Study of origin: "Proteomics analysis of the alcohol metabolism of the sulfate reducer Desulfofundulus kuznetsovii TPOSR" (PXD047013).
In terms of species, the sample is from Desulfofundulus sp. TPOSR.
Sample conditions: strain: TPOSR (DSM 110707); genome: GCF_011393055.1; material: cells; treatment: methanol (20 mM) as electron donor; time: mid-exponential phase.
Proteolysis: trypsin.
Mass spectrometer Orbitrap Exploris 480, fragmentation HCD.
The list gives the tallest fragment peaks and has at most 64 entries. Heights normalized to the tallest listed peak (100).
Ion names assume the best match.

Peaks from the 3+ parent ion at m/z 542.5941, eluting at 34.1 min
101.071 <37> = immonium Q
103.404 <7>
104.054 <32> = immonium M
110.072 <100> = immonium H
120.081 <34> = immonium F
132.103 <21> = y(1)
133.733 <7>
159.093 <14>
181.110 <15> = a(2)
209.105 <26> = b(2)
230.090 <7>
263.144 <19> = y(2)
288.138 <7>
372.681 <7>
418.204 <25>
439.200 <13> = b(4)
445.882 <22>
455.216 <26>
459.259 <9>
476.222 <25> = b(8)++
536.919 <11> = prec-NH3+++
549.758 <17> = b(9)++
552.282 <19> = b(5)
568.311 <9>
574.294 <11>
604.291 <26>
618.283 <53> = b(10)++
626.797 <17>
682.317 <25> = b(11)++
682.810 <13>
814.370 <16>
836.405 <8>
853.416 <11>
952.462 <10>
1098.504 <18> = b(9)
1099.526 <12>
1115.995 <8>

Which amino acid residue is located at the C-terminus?
L/I, that is, leucine or isoleucine.

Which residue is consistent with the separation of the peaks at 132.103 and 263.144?
The match is methionine (M): gap 131.041, residue mass 131.040.

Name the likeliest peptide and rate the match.
#1 HAETLFDHFHQML | confident

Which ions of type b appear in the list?
b2, b4, b5, b8, b9, b10 and b11.